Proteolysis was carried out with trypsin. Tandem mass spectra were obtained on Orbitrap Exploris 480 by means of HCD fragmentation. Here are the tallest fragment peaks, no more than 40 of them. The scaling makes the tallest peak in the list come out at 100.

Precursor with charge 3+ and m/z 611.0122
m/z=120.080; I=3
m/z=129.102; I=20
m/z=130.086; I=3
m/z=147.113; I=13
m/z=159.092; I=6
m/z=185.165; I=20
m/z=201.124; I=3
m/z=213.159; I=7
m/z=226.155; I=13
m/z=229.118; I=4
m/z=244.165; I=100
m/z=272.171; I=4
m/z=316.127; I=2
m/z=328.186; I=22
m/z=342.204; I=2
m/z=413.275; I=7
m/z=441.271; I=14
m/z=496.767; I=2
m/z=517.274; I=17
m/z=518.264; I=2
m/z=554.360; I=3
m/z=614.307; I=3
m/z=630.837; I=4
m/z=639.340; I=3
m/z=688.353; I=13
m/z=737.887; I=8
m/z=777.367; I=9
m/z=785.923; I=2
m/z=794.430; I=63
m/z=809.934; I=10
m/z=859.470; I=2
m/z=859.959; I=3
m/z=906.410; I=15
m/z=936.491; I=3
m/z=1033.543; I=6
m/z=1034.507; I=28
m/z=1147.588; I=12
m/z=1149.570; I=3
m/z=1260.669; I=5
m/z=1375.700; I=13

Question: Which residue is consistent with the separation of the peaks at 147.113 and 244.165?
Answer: The residue mass of proline (P) is 97.053, which matches the gap of 97.052.

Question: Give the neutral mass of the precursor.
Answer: Applying (m/z − 1.00728) × 3 yields 1830.015 Da.

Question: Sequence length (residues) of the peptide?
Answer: Peptide length = 15 residues.

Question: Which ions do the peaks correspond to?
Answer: 147.113 y1, 244.165 y2, 1149.570 y9, 639.340 y10^2, 809.934 y13^2, 859.470 y14^2, 213.159 b2, 328.186 b3, 441.271 b4, 554.360 b5, 794.430 b13^2, 129.102 y1-H2O, 130.086 y1-NH3, 226.155 y2-H2O, 785.923 b13-NH3^2, 185.165 a2, 413.275 a4, 201.124 internal DL-CO, 229.118 internal DL, 342.204 internal DLI, 159.092 imm W

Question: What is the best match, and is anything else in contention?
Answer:
- LVDLIKEYGRWVDPK | 99%

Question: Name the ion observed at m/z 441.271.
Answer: The peak at m/z 441.271 is assigned to b4, which represents the first 4 residues (LVDL), charge 1+.

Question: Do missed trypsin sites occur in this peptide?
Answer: Missed after K6 and R10; count 2.